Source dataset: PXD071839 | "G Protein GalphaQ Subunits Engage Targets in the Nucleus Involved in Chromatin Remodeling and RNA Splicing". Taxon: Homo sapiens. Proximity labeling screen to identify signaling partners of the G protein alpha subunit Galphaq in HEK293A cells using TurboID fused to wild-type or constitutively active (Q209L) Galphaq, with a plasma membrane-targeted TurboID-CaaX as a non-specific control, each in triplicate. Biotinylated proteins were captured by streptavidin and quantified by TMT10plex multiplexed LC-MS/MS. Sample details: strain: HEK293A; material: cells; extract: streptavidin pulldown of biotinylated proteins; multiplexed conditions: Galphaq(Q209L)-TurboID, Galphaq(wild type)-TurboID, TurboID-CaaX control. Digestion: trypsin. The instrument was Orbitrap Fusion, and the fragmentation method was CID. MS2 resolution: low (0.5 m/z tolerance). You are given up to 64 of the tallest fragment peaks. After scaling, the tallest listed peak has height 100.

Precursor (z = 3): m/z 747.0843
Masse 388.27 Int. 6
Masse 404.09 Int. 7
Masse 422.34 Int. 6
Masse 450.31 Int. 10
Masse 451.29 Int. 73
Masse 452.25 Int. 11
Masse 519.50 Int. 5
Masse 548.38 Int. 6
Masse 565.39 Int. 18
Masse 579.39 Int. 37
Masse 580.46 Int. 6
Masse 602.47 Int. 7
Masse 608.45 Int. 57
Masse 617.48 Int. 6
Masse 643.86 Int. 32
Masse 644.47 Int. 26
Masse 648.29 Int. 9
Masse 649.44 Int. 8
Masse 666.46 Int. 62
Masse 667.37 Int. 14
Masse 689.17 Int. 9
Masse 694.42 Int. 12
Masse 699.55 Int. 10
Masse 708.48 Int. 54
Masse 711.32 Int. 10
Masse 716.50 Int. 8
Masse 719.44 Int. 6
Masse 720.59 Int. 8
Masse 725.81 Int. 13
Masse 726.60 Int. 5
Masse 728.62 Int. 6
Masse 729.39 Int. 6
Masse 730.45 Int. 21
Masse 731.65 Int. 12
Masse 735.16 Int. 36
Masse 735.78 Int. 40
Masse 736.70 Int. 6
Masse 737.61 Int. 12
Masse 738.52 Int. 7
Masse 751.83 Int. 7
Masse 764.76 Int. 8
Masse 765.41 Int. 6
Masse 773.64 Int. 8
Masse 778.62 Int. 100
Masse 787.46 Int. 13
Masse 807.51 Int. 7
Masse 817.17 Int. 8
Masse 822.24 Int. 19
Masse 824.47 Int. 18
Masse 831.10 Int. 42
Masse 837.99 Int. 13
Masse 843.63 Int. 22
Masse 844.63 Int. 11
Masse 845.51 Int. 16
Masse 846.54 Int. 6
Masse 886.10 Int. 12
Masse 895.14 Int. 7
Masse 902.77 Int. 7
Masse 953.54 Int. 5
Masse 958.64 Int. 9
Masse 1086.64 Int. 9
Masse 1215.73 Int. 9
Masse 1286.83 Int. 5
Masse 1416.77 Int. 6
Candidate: [TMTpro]-AQLLLDQEAESASQK[TMTpro]
Assignment confidence: 0.99
Competing matches: -
Modified residues: a TMTpro tag on the N-terminus and a TMTpro tag on K15 | Elemental formula: C84[13C]14H165N21[15N]4O33 | Calculated monoisotopic mass: 2238.2353 Da | Precursor error: -1.9 ppm | Bond coverage: 12 of 14 | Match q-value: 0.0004 | Precursor neutral mass: 2238.231 Da
Fragment matches:
- 422.34: b5 2+
- 451.29: y1
- 452.25: y1 M+1
- 579.39: y2
- 580.46: y2 M+1
- 608.45: b8 2+
- 617.48: b3
- 643.86: b9 2+
- 666.46: y3
- 667.37: y3 M+1
- 708.48: b10 2+
- 719.44: y4-H2O
- 730.45: b4
- 731.65: b4 M+1
- 751.83: b11 2+
- 778.62: b12-H2O 2+
- 787.46: b12 2+
- 807.51: y5-NH3
- 824.47: y5
- 831.10: b13 2+
- 843.63: b5
- 844.63: b5 M+1
- 886.10: b14-H2O 2+
- 895.14: b14 2+
- 953.54: y6
- 958.64: b6
- 1086.64: b7
- 1215.73: b8
- 1286.83: b9